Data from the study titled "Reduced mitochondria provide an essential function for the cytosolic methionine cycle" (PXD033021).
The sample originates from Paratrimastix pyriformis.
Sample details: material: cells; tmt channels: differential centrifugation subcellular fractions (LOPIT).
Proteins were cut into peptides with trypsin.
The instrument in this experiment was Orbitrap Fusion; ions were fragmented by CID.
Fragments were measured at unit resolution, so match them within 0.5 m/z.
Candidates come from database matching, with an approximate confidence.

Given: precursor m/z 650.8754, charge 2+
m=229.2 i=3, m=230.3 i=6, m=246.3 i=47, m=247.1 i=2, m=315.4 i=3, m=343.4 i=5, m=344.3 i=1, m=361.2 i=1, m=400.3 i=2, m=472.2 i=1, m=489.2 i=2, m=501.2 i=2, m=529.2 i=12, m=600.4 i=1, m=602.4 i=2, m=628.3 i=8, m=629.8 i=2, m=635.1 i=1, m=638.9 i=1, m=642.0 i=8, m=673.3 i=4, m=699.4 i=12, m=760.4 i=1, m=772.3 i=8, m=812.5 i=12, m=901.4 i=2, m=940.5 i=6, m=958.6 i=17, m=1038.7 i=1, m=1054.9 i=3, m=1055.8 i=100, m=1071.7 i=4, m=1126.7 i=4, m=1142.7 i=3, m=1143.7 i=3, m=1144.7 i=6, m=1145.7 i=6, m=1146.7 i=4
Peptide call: (+229.16)-LGEVAIQDAR
P(correct): 0.99
Modifications: a TMT 6/10/11-plex tag on the N-terminus; Formula: C53[13C]4H98N15[15N]O18; Calculated mass: 1299.7350 Da; Precursor mass error: +1.0 ppm; Intensity explained: 82%; Bond coverage: 9 of 9; Precursor neutral mass: 1299.736 Da
Labelled peaks: 229.2 is y_2-NH3 | 246.3 is y_2 | 315.4 is a_1 | 343.4 is b_1 | 361.2 is y_3 | 400.3 is b_2 | 489.2 is y_4 | 501.2 is a_3 | 529.2 is b_3 | 602.4 is y_5 | 628.3 is b_4 | 642.0 is p-H2O(2+) | 673.3 is y_6 | 699.4 is b_5 | 772.3 is y_7 | 812.5 is b_6 | 958.6 is y_9 | 1055.8 is b_8 | 1126.7 is b_9